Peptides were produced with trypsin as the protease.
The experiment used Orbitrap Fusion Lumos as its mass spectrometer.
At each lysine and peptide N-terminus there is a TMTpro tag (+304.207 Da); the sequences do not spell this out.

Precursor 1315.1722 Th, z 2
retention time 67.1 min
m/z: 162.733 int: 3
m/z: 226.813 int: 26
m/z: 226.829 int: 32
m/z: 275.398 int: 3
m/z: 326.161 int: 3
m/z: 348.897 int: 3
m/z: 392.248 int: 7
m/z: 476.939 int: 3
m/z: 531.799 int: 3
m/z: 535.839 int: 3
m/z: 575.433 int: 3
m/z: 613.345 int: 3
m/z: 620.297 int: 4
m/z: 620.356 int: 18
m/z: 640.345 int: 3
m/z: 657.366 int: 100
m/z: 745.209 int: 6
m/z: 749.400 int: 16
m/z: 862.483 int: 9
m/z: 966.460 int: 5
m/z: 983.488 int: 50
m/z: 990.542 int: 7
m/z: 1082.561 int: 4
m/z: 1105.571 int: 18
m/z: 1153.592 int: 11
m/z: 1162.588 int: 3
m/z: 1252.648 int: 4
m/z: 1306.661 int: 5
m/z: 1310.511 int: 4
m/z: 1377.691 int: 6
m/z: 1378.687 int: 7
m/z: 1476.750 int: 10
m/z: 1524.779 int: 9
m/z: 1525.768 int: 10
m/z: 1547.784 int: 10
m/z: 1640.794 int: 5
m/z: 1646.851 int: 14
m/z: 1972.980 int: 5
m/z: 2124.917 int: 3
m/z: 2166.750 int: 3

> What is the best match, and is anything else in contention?
SLDELQDGSQVAVPNDPTNLGR (prob. 99%)

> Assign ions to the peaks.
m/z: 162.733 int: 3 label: unknown
m/z: 226.813 int: 26 label: unknown
m/z: 226.829 int: 32 label: unknown
m/z: 275.398 int: 3 label: unknown
m/z: 326.161 int: 3 label: unknown
m/z: 348.897 int: 3 label: unknown
m/z: 392.248 int: 7 label: b1+
m/z: 476.939 int: 3 label: unknown
m/z: 531.799 int: 3 label: unknown
m/z: 535.839 int: 3 label: unknown
m/z: 575.433 int: 3 label: unknown
m/z: 613.345 int: 3 label: unknown
m/z: 620.297 int: 4 label: unknown
m/z: 620.356 int: 18 label: b3+
m/z: 640.345 int: 3 label: y6-NH3+
m/z: 657.366 int: 100 label: y6+
m/z: 745.209 int: 6 label: unknown
m/z: 749.400 int: 16 label: b4+
m/z: 862.483 int: 9 label: b5+
m/z: 966.460 int: 5 label: y9-NH3+
m/z: 983.488 int: 50 label: y9+
m/z: 990.542 int: 7 label: b6+
m/z: 1082.561 int: 4 label: y10+
m/z: 1105.571 int: 18 label: b7+
m/z: 1153.592 int: 11 label: y11+
m/z: 1162.588 int: 3 label: b8+
m/z: 1252.648 int: 4 label: unknown
m/z: 1306.661 int: 5 label: parent-NH3++
m/z: 1310.511 int: 4 label: unknown
m/z: 1377.691 int: 6 label: b10+
m/z: 1378.687 int: 7 label: b10+ iso1
m/z: 1476.750 int: 10 label: b11+
m/z: 1524.779 int: 9 label: y15+
m/z: 1525.768 int: 10 label: unknown
m/z: 1547.784 int: 10 label: b12+
m/z: 1640.794 int: 5 label: unknown
m/z: 1646.851 int: 14 label: b13+
m/z: 1972.980 int: 5 label: b16+
m/z: 2124.917 int: 3 label: unknown
m/z: 2166.750 int: 3 label: unknown

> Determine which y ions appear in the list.
y6, y9, y10, y11 and y15.

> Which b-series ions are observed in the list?
b1, b3, b4, b5, b6, b7, b8, b10, b11, b12, b13 and b16.